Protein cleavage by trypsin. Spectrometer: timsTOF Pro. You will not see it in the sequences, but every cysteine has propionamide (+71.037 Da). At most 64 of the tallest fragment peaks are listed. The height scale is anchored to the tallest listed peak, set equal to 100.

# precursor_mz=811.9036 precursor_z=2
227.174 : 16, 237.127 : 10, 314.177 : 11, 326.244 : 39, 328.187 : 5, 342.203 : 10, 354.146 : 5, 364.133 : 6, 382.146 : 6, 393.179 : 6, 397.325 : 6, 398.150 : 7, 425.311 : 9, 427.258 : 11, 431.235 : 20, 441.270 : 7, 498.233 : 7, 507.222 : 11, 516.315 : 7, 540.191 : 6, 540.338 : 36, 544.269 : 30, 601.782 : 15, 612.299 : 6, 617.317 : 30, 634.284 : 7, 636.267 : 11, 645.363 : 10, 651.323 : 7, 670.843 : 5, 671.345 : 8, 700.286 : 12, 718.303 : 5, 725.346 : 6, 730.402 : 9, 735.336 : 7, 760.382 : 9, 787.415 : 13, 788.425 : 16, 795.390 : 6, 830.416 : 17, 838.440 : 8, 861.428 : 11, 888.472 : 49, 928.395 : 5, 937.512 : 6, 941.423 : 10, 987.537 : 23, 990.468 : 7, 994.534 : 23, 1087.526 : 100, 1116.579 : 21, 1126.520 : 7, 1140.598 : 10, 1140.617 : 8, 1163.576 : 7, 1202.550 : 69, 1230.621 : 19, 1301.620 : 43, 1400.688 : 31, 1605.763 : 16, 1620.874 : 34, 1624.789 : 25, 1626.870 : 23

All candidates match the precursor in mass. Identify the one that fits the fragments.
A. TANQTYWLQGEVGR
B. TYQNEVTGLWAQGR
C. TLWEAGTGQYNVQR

Candidate B. b and y ions matched to peaks: 0 for A, 12 for B and 0 for C.

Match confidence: 99%
Ions assigned: a2 at 237.127, b3 at 393.179, y4 at 431.235, b4 at 507.222, y5 at 617.317, b5 at 636.267, y12-H2O^2 at 670.843, b6-NH3 at 718.303, y6 at 730.402, b6 at 735.336, y7 at 787.415, y8 at 888.472, y9 at 987.537, y10 at 1116.579, y11 at 1230.621